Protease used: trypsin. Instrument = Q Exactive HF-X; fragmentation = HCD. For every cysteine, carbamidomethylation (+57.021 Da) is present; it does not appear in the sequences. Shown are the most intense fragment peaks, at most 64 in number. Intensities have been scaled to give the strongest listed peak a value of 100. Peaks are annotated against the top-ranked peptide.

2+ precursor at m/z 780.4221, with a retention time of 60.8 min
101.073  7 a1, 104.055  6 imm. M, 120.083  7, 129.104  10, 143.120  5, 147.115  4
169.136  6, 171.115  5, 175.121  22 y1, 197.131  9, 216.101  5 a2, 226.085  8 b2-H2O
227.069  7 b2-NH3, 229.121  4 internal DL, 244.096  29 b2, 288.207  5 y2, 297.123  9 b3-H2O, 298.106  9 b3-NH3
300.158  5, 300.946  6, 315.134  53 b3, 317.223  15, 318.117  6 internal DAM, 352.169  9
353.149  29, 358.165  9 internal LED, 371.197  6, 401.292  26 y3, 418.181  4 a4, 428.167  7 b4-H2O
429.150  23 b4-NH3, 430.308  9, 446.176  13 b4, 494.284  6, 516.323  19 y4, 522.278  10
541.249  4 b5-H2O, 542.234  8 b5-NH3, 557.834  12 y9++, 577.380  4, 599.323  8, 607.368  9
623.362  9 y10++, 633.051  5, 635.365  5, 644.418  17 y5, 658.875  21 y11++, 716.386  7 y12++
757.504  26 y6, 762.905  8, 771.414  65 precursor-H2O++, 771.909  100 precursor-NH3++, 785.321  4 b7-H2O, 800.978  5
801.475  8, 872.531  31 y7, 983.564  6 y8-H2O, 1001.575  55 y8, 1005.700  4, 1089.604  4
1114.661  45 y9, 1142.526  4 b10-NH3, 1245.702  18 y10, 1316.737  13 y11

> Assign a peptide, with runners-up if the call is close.
#1 QDAMLEDLKDLLR | near certain, 99%

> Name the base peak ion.
m/z: 771.909 | Ion: precursor-NH3++ | Description: the whole peptide after loss of ammonia

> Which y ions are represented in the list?
y1, y2, y3, y4, y5, y6, y7, y8, y9, y10, y11 and y12.